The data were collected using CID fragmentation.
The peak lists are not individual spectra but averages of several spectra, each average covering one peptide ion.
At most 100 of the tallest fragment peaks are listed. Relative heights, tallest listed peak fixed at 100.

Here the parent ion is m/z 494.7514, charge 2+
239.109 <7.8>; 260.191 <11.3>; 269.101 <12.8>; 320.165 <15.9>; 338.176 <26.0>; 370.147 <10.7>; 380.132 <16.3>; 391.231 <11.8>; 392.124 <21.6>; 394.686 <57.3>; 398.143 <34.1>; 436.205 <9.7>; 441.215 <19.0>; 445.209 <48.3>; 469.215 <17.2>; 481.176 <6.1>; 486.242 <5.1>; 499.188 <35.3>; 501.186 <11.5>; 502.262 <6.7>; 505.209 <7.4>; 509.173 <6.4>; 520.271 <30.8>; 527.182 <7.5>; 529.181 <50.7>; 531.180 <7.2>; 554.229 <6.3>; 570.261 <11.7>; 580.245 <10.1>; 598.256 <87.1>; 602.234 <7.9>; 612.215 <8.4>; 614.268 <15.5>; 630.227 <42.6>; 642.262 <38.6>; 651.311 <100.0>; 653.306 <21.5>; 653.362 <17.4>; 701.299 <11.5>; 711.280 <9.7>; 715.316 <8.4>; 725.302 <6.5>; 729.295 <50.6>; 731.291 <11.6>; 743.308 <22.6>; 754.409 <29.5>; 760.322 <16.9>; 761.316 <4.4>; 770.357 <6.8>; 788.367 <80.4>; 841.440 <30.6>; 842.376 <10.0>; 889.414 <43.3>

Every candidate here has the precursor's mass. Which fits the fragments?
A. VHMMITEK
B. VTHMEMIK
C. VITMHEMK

Option B, VTHMEMIK. Matched b and y ions per candidate: 3 for A, 13 for B and 3 for C.

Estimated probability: 99%
Peak labels: int. TH (239.109), y2 (260.191), int. HM (269.101), b3-H2O (320.165), b3 (338.176), int. THM (370.147), int. HME-H2O (380.132), y3 (391.231), int. MEM (392.124), y6^2+ (394.686), int. HME (398.143), y7-H2O^2+ (436.205), a4 (441.215), y7^2+ (445.209), b4 (469.215), int. THME (499.188), y4-H2O (502.262), int. MEMI (505.209), y4 (520.271), int. HMEM (529.181), a5 (570.261), b5-H2O (580.245), b5 (598.256), y5 (651.311), a6 (701.299), b6-H2O (711.280), b6 (729.295), y6-H2O (770.357), y6 (788.367), b7 (842.376), y7 (889.414)